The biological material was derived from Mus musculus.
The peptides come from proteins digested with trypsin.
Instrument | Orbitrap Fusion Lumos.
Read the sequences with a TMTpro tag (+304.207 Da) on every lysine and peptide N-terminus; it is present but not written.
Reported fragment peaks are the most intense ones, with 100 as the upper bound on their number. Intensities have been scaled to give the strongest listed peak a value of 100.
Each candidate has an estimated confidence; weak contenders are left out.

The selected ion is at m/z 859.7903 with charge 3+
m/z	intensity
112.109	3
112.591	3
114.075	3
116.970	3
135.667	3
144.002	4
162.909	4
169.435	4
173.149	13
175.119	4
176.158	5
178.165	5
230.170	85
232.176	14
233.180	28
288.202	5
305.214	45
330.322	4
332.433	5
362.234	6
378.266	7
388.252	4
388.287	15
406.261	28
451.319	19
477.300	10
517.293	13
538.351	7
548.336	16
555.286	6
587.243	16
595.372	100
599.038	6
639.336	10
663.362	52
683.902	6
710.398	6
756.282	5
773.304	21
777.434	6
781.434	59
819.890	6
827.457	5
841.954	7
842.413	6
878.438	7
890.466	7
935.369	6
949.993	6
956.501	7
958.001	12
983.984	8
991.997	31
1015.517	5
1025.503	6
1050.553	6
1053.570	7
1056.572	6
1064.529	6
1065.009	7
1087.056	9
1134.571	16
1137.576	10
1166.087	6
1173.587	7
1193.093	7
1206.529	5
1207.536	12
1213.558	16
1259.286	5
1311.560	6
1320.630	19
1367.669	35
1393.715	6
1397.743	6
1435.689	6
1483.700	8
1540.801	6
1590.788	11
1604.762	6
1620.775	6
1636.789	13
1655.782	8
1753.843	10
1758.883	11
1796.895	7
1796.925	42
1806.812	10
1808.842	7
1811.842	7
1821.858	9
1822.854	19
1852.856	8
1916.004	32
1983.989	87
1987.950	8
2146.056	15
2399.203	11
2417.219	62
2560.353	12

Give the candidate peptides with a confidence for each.
TAADKDRGEEDADGSK [confident]

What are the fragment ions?
451.319: y1
538.351: y2
595.372: y3
710.398: y4
781.434: y5
1025.503: y7
1367.669: y10
958.001: y12 2+
1015.517: y13 2+
406.261: b1
477.300: b2
548.336: b3
663.362: b4
683.902: b7 2+
1796.925: b11
991.997: b13 2+
378.266: a1
305.214: whole tag

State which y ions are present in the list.
y1, y2, y3, y4, y5, y7, y10, y12 and y13.

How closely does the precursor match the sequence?
theoretical_mz=859.7906; error=-0.4 ppm.

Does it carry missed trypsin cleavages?
2 skipped, after K5 and R7.

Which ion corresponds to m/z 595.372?
The peak at m/z 595.372 belongs to y3, i.e. the last 3 residues (GSK), charge 1+.